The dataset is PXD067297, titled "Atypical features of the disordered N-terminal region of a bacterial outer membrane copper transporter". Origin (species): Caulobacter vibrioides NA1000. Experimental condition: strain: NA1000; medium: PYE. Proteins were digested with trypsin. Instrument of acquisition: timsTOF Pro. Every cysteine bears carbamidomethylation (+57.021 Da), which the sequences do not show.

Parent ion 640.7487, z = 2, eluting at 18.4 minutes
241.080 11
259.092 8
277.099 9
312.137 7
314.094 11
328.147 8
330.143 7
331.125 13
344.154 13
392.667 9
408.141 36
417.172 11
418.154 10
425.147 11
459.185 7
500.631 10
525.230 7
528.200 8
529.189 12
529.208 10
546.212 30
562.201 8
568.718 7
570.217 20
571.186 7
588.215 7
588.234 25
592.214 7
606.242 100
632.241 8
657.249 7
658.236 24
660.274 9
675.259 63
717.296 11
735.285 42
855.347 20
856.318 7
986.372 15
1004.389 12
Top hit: SDQSQEPTMEE
Assignment confidence: confident
Modified residues: none
Theoretical neutral mass: 1279.4874 Da
Precursor error: -3.6 ppm
Matched intensity: 77%
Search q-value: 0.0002
Taxon: Caulobacter vibrioides
Observed mass: 1279.483 Da
Specificity: one end was not made by the enzyme
Residues the ladder does not order: S1-Q3, P7-T8
Ions assigned:
241.080 11 ?
259.092 8 y2-H2O
277.099 9 y2
312.137 7 internal PTM-H2O
314.094 11 b3-NH3
328.147 8 internal EPT
330.143 7 internal PTM
331.125 13 b3
344.154 13 internal QSQ
392.667 9 ?
408.141 36 y3
417.172 11 ?
418.154 10 b4
425.147 11 ?
459.185 7 internal EPTM
500.631 10 ?
525.230 7 ?
528.200 8 b5-H2O
529.189 12 b5-NH3
529.208 10 ?
546.212 30 b5
562.201 8 ?
568.718 7 ?
570.217 20 ?
571.186 7 ?
588.215 7 ?
588.234 25 y5-H2O
592.214 7 ?
606.242 100 y5
632.241 8 prec-NH3 2+
657.249 7 b6-H2O
658.236 24 b6-NH3
660.274 9 ?
675.259 63 b6
717.296 11 ?
735.285 42 y6
855.347 20 b8-H2O
856.318 7 b8-NH3
986.372 15 b9-H2O
1004.389 12 b9